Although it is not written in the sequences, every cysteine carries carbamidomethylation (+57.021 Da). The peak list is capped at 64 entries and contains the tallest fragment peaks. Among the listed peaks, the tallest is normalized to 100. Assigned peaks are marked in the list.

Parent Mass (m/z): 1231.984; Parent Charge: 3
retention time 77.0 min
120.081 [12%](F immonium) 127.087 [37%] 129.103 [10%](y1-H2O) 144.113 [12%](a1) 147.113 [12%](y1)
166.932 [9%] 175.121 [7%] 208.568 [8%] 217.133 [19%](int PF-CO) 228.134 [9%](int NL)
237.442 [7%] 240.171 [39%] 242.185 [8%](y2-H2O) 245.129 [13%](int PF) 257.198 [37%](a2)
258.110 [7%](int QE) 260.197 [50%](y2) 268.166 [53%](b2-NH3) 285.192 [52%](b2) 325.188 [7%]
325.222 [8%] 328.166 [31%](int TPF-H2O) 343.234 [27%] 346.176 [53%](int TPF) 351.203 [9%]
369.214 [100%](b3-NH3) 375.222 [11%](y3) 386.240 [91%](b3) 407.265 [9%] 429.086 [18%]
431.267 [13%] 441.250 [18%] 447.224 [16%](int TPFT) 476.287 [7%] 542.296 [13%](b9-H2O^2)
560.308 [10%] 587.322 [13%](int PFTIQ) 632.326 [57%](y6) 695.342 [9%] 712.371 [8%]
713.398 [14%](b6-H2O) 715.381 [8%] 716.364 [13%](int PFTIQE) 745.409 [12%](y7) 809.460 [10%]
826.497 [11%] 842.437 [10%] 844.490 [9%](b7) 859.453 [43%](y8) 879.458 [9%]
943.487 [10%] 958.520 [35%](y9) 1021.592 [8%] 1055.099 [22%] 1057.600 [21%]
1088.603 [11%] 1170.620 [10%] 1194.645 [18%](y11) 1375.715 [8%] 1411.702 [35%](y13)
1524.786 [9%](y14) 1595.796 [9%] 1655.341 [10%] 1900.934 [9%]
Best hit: (+43.01)-KLTPFTIQENLNLALNSASAIGCHVVNIGAEDLK
Assignment confidence: 0.90
Close rivals: none found
Cleavages seen: 13 of 33
From protein: Plastin-2 (LCP1, P13796)
Precursor neutral mass: 3692.930 Da
Residues whose order the peaks leave open: K1-L2, P4-I7, Q8-A20, G22-C23, H24-V25, G29-E31

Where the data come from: Species sampled: Homo sapiens. Recorded for this sample: clinical group: histologically normal; time: adult; material: CD4+ T cells; extract: SDS-PAGE gel protein fractionation; method: gel fractionation, LTQ Orbitrap Velos; fraction: 31. The digesting enzyme was trypsin. Fragmentation used: HCD.